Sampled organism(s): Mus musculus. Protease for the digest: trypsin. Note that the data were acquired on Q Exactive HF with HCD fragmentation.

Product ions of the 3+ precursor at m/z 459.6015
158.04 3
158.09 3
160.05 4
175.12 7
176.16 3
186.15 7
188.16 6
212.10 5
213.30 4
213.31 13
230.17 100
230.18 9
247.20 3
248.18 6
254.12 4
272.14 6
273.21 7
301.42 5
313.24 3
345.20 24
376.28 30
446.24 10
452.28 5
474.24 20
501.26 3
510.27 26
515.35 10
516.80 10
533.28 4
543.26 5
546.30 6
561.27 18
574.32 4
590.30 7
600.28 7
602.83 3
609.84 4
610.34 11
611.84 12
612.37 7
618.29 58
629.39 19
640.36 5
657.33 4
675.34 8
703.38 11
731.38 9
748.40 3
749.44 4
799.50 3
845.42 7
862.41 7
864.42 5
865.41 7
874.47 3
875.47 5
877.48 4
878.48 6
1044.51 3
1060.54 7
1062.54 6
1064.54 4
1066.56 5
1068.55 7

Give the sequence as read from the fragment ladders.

The precursor, m/z 459.6015 with charge state 3+, has neutral mass 1375.783 Da.

b series, read from the N-terminus, beginning at a proton (1.007):
b1 345.20: +344.19 = D with the terminal +229.16
b2 474.24: +129.04 = E
b3 561.27: +87.03 = S
b4 618.29: +57.02 = G
b5 731.38: +113.09 = L/I
b6 845.42: +114.04 = N
Between the last b ion and the whole peptide (MH+ - H2O): 513.36 = a gap, perhaps K(+229.16) + R

The steps fix (+229.16)-DESGLN{513.36}, where a mass stands for residues that they leave open. I and L are not distinguished.

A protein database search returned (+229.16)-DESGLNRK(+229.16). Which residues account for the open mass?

513.36: RK(+229.16), 513.359 by calculation
The peptide's calculated mass is 1375.783 Da.

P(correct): 99%
Peak identities:
- 376.28: y1
- 452.28: y6^2+
- 516.80: y7^2+
- 345.20: b1
- 474.24: b2
- 561.27: b3
- 618.29: b4
- 731.38: b5
- 845.42: b6
- 501.26: b7^2+
- 515.35: y2-NH3
- 629.39: y3-NH3
- 799.50: y5-NH3
- 543.26: b3-H2O
- 600.28: b4-H2O
- 446.24: a2
- 533.28: a3
- 590.30: a4
- 703.38: a5
- 230.17: tag ion